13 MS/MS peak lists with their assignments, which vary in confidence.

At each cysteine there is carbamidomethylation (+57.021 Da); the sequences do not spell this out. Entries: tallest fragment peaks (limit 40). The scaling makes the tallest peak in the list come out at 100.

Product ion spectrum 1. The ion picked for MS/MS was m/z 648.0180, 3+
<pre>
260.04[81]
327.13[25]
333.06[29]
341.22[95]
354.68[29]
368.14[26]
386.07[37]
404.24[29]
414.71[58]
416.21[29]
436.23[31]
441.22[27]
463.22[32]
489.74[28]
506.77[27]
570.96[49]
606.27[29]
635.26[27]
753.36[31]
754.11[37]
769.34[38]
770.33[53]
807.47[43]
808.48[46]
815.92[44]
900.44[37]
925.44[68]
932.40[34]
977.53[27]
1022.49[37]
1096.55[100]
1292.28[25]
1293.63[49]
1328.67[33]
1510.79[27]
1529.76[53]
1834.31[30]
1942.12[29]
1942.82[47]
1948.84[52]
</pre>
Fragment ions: y3 +PPK 341.22, y8 807.47, y8(2+) 404.24, b9 925.44, b9(2+) 463.22, b10 +P 1022.49, b13-18 1328.67, internal STLN 416.21
Suggested sequence: TAHAESTLNPLPNAAIPPK (60%)
Precursor neutral mass: 1941.032 Da

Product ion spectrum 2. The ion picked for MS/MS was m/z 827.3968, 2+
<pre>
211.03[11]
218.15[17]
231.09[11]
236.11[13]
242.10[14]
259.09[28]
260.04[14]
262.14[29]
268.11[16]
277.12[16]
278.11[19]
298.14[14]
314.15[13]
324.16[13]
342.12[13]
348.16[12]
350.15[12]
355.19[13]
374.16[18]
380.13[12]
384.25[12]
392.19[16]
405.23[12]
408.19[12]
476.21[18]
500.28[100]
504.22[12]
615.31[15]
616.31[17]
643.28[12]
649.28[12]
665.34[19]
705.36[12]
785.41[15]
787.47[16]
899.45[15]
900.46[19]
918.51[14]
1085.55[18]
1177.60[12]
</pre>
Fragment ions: y2 +AK 218.15, y8 787.47, y9 +M 918.51, y11 +QM 1177.60, b3 +AFE 348.16
Suggested sequence: AFEEQMMAAQVSLAK (70%)
Precursor neutral mass: 1652.779 Da

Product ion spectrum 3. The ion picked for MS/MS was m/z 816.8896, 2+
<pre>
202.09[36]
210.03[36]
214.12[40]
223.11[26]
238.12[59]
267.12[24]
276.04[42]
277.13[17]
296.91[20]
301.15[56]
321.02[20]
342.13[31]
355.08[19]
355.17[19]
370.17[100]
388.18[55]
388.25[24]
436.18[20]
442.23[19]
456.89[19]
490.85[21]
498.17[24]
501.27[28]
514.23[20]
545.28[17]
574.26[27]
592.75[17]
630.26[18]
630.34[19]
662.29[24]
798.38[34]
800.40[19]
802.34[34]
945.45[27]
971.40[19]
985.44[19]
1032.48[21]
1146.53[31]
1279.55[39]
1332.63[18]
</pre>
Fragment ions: y8 798.38, y9 +F 945.45, y10 +S 1032.48, y11 +N 1146.53, y13 +SV 1332.63, b3 +SVN 301.15, b4 +S 388.18, b4-18 370.17
Suggested sequence: SVNSVNSFTSTTSSSK (90%)
Source protein: Serine/threonine-protein kinase Haspin homolog ALK2 (ALK2, P32789)
Precursor neutral mass: 1631.765 Da

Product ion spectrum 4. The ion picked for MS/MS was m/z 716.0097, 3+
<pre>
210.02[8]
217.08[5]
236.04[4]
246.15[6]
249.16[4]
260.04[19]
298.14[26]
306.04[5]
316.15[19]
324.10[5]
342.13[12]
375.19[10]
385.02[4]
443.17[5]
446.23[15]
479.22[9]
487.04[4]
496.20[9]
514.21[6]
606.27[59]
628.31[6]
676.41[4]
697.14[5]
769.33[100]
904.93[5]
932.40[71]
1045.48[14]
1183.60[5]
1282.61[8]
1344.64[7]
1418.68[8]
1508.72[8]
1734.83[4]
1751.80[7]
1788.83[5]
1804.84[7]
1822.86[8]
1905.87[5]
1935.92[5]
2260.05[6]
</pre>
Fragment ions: y6 676.41
Suggested sequence: AGLENSHVDMTEDAITALMK (55%)
Precursor neutral mass: 2145.007 Da

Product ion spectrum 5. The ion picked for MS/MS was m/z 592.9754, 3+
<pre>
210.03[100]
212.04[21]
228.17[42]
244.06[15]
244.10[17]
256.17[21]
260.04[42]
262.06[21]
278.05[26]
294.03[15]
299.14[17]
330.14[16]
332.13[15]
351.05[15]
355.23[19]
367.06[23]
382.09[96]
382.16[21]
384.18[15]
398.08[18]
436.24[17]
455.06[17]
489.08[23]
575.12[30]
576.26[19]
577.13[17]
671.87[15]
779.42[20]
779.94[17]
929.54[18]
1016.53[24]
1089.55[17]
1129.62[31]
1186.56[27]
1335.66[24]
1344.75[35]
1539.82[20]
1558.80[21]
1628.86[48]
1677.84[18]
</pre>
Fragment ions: y8 1016.53, y9 +I 1129.62, y11(2+) +NV 671.87, y13 +SQ[+0.9840] 1558.80
Suggested sequence: FASQ[+0.9840]NVIDDQRLEIK (45%); else FASQN[+0.9840]VIDDQRLEIK (10%)
Precursor neutral mass: 1775.904 Da

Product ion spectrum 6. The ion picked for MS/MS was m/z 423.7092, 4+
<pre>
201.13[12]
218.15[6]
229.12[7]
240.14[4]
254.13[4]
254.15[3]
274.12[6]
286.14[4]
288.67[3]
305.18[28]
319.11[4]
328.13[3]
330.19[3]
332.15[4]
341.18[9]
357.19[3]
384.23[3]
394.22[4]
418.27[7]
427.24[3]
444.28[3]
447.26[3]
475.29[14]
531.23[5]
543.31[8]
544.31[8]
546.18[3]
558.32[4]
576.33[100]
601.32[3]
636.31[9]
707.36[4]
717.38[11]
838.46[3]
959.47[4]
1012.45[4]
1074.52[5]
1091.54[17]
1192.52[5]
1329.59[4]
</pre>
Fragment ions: y3 +ASK 305.18, y6 +AIS 576.33, y6(2+) 288.67, y8(2+) +NP 394.22, b5 543.31, y6-18 558.32, internal IC 274.12
Suggested sequence: SLTQICDSNPAISASK (35%)
Precursor neutral mass: 1690.808 Da

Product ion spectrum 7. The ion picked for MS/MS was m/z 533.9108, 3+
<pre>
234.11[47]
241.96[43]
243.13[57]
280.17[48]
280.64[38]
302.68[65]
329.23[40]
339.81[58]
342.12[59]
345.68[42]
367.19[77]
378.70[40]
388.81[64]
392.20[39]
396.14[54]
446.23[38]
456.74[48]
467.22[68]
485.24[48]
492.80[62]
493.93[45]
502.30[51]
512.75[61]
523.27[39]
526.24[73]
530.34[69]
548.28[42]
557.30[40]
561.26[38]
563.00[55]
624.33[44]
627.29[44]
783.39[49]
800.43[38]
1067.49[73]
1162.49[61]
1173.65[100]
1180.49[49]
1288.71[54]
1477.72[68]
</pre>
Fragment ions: y9(2+) 561.26
Suggested sequence: ANEYDKAINM[+15.9949]EER at M+1 (45%)
Precursor neutral mass: 1598.711 Da (M+1 peak)

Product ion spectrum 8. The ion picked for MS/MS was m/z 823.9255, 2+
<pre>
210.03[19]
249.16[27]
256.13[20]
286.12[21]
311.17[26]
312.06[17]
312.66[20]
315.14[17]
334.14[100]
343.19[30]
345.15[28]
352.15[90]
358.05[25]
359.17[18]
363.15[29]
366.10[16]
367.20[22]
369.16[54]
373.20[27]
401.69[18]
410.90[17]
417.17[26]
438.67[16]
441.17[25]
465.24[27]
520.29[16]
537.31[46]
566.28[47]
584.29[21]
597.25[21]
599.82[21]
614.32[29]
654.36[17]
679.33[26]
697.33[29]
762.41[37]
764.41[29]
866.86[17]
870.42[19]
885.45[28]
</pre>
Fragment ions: y10 885.45, b3 +TSY 352.15, b4 +I 465.24, b5 +T 566.28, b7 +PV 762.41, b3-18 334.14, internal GPM 286.12, internal VPGG 311.17
Suggested sequence: TSYITPVPGGVGPMTVA (65%)
Precursor neutral mass: 1645.836 Da

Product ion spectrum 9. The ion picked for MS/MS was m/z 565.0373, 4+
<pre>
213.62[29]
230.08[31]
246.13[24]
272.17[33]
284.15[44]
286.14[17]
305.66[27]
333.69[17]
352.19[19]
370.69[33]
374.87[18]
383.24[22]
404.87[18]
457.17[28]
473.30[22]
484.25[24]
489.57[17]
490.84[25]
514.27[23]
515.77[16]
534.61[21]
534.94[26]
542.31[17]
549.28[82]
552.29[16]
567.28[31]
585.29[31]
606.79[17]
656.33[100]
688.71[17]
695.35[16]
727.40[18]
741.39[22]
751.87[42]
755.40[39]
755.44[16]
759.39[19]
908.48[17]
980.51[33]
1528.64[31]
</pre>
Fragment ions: y2 +PR 272.17, y9(2+) 515.77, y14(2+) 751.87, b4 484.25, b5 +T 585.29, b6 +A 656.33, b7 +V 755.40, y3-17 383.24, y11-17(2+) 606.79, b5-18 567.28, internal AVN[+0.9840] 286.14
Suggested sequence: REPTTAVN[+0.9840]GTQAVDNNTSKPR (35%); else REPTTAVNGTQ[+0.9840]AVDNNTSKPR (30%); else REPTTAVNGTQAVDNNTSKPR at M+1 (20%)
Precursor neutral mass: 2256.120 Da

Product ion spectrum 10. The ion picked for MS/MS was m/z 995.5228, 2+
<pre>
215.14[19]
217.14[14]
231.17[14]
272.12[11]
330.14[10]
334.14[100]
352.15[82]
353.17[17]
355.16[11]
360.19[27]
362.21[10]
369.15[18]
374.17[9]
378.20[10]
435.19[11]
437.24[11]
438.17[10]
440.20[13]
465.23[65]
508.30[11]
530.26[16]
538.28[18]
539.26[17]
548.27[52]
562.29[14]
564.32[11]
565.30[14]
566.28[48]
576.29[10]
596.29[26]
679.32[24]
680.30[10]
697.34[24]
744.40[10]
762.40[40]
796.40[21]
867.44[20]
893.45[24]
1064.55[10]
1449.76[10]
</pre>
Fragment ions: y2 +LV 231.17, y3 +M 362.21, b3 +TSY 352.15, b4 +I 465.23, b5 +T 566.28, b7 +PV 762.40, b3-18 334.14, b5-18 548.27, b7-18 744.40, a4 437.24, internal IT 215.14, internal YIT-18 360.19, internal YIT 378.20
Suggested sequence: TSYITPVPGGVGPMTVAMLV (90%)
Source protein: C-1-tetrahydrofolate synthase, mitochondrial (MIS1, P09440)
Precursor neutral mass: 1989.031 Da

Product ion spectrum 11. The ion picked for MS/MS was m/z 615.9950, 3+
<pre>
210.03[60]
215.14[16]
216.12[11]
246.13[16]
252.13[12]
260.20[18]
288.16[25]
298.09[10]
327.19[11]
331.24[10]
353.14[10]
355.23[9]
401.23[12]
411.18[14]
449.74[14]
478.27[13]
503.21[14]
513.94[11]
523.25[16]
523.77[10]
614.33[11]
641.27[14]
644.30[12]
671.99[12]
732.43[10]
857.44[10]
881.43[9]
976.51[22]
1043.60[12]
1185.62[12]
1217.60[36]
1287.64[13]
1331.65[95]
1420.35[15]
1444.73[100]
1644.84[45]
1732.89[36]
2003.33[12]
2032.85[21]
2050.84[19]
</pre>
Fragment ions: y10 1217.60, y11 +N 1331.65, y12 +L 1444.73, y14 +SL 1644.84, b3 +LSS 288.16, b4 +L 401.23, y15-18(2+) 857.44
Suggested sequence: LSSLLNSSFYTGRPFR at M+1 (45%)
Precursor neutral mass: 1844.963 Da (M+1 peak)

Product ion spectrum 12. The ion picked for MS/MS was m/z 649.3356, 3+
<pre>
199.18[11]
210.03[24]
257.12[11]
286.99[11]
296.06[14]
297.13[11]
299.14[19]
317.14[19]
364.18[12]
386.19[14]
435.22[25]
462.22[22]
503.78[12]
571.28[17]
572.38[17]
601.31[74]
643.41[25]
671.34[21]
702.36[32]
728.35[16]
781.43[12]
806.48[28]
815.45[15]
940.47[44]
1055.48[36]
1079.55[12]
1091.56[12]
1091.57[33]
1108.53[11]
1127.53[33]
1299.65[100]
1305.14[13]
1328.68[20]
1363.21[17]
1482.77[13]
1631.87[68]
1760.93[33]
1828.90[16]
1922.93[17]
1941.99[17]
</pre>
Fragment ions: y6 601.31, y7 +T 702.36, y8 +L 815.45, y10-17 940.47, b12-17 1328.68
Suggested sequence: QRSIYHFGAALTNAPSGR (60%)
Precursor neutral mass: 1944.985 Da

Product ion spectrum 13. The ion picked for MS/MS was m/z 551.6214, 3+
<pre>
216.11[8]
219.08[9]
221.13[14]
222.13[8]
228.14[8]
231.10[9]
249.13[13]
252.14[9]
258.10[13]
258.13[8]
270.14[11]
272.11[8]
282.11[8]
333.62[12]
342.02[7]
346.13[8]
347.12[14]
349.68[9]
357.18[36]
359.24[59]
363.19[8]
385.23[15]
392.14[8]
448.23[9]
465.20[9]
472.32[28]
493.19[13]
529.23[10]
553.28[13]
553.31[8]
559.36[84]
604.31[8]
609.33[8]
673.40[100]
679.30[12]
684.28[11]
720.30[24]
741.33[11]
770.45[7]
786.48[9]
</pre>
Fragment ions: y3 +LAR 359.24, y4 +I 472.32, y5 +S 559.36, y6 +N 673.40, y7 +I 786.48, b7 720.30, y7-17(2+) 385.23, b4-18 357.18, internal IN 228.14, internal TED 346.13, internal EDF 392.14, internal TEDF 493.19
Suggested sequence: STSVTEDFINSILAR (90%)
Source protein: Small ribosomal subunit protein mS46 (RSM28, Q03430)
Precursor neutral mass: 1651.842 Da

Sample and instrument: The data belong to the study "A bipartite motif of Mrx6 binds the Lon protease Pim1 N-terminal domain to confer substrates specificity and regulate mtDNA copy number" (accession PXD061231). The sample was obtained from Saccharomyces cerevisiae. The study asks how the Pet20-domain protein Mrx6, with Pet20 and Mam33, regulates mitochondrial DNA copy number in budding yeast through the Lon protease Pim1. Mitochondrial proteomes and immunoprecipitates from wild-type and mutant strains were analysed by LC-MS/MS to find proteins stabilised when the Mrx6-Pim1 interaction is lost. The peptides result from digestion with trypsin. Run on impact II. Peaks come from MaxQuant's processed lists, in which most multiply charged fragments are given as 1+.